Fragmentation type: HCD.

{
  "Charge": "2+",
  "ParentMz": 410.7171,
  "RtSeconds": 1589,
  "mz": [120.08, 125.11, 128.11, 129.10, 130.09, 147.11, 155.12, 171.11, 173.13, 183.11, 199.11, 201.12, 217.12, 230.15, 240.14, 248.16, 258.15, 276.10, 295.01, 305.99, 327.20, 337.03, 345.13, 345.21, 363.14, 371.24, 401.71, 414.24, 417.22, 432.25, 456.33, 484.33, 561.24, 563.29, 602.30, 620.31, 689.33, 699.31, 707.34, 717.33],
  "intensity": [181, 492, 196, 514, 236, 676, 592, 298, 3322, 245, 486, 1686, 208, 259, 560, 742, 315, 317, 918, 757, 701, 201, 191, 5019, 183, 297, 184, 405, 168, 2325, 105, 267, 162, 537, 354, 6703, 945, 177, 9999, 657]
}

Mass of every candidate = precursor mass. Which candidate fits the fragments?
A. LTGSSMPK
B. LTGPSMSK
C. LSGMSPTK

C

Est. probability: 0.99
Assigned peaks: 147.11 y1 | 248.16 y2 | 345.21 y3 | 432.25 y4 | 563.29 y5 | 620.31 y6 | 707.34 y7 | 201.12 b2 | 258.15 b3 | 129.10 y1-H2O | 130.09 y1-NH3 | 327.20 y3-H2O | 414.24 y4-H2O | 602.30 y6-H2O | 689.33 y7-H2O | 183.11 b2-H2O | 240.14 b3-H2O | 173.13 a2 | 230.15 a3 | 401.71 p-H2O^2 | 171.11 internal-PT-CO | 199.11 internal-PT | 276.10 internal-SGM | 363.14 internal-SGMS